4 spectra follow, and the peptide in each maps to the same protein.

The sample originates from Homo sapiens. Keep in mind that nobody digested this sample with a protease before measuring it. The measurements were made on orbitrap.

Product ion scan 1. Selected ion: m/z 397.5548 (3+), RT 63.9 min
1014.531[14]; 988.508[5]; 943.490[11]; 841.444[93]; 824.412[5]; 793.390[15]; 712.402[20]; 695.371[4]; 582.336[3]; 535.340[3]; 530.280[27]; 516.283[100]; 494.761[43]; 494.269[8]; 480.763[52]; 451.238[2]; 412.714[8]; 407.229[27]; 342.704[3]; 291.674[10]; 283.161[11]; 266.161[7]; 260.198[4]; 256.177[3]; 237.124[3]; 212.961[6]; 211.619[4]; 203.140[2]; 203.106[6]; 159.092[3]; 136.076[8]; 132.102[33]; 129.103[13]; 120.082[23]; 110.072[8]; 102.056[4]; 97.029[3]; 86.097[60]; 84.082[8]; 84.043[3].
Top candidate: RVWNREFAL
Match probability: 99%
Peaks accounted for:
| m/z | ion |
|---|---|
| 84.043 | Imm-E-H2O |
| 86.097 | Imm-L/I |
| 102.056 | Imm-E |
| 120.082 | Imm-F |
| 132.102 | y1 |
| 159.092 | Imm-W |
| 203.140 | y2 |
| 256.177 | b2 |
| 412.714 | b6-NH3 2+ |
| 494.761 | b7 2+ |
| 530.280 | b8 2+ |
| 695.371 | b5-NH3 |
| 712.402 | b5 |
| 824.412 | b6-NH3 |
| 841.444 | b6 |
| 988.508 | b7 |

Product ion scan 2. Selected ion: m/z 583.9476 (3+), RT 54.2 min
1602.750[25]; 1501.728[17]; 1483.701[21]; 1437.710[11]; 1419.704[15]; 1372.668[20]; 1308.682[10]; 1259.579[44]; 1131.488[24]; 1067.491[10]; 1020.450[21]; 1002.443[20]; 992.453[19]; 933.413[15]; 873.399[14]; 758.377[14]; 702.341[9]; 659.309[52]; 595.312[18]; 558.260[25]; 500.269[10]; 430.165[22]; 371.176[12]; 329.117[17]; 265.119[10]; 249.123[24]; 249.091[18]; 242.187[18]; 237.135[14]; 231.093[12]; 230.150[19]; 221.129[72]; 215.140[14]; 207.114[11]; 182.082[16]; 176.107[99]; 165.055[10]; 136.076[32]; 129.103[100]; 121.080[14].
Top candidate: FTELKEEDVTKTM[+15.9949]Y
Match probability: 99%
Peaks accounted for:
| m/z | ion |
|---|---|
| 136.076 | Imm-Y |
| 182.082 | y1 |
| 221.129 | a2 |
| 230.150 | internal TK |
| 242.187 | internal LK |
| 249.091 | internal TM[+15.9949] |
| 249.123 | b2 |
| 265.119 | y2-CH4SO |
| 329.117 | y2 |
| 371.176 | y6-NH3 2+ |
| 430.165 | y3 |
| 500.269 | internal ELKE |
| 558.260 | y4 |
| 595.312 | y5-CH4SO |
| 659.309 | y5 |
| 758.377 | y6 |
| 873.399 | y7 |
| 992.453 | b8 |
| 1002.443 | y8 |
| 1067.491 | y9-CH4SO |
| 1131.488 | y9 |
| 1259.579 | y10 |
| 1372.668 | y11 |
| 1437.710 | y12-CH4SO |
| 1483.701 | y12-H2O |
| 1501.728 | y12 |
| 1602.750 | y13 |

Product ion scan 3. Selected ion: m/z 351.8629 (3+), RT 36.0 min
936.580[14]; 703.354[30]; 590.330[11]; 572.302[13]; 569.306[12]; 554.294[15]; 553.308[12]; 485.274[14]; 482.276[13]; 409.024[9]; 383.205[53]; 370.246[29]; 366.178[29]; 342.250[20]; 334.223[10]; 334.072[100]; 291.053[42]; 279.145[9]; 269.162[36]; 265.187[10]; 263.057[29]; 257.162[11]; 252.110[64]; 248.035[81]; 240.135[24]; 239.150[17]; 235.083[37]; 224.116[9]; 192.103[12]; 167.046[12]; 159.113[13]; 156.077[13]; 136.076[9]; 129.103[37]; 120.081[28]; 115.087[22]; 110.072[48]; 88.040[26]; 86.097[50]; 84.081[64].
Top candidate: KQIDSVNHI
Match probability: 99%
Peaks accounted for:
| m/z | ion |
|---|---|
| 84.081 | Imm-K-NH3 |
| 86.097 | Imm-L/I |
| 88.040 | Imm-D |
| 110.072 | Imm-H |
| 239.150 | b2-H2O |
| 240.135 | b2-NH3 |
| 257.162 | b2 |
| 269.162 | y2 |
| 342.250 | a3 |
| 366.178 | y3-NH3 |
| 370.246 | b3 |
| 383.205 | y3 |
| 482.276 | y4 |
| 485.274 | b4 |
| 554.294 | b5-H2O |
| 569.306 | y5 |
| 572.302 | b5 |

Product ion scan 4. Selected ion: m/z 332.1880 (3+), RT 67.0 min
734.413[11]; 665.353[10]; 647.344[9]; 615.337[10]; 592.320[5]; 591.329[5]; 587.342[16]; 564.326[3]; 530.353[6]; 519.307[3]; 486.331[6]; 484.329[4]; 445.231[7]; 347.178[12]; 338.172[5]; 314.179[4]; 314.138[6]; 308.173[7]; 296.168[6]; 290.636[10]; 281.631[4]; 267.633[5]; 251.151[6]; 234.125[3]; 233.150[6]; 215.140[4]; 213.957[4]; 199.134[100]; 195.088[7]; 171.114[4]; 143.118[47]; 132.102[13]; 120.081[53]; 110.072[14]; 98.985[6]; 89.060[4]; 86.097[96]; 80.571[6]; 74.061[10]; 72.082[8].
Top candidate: GLLHGHFTL
Match probability: 95%
Peaks accounted for:
| m/z | ion |
|---|---|
| 74.061 | Imm-T |
| 86.097 | Imm-L/I |
| 110.072 | Imm-H |
| 120.081 | Imm-F |
| 132.102 | y1 |
| 143.118 | a2 |
| 171.114 | b2 |
| 195.088 | internal HG |
| 215.140 | y2-H2O |
| 233.150 | y2 |
| 251.151 | internal LH |
| 308.173 | b6 2+ |
| 347.178 | y6-H2O 2+ |
| 445.231 | internal LHGH |
| 587.342 | a6 |
| 615.337 | b6 |

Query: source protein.
Elongator complex protein 1 (ELP1, O95163).

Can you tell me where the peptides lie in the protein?
RVWNREFAL (222-230), GLLHGHFTL (272-280), KQIDSVNHI (772-780), FTELKEEDVTKTMY (784-797).

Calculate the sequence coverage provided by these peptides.
41 of 1332 residues; coverage 3%.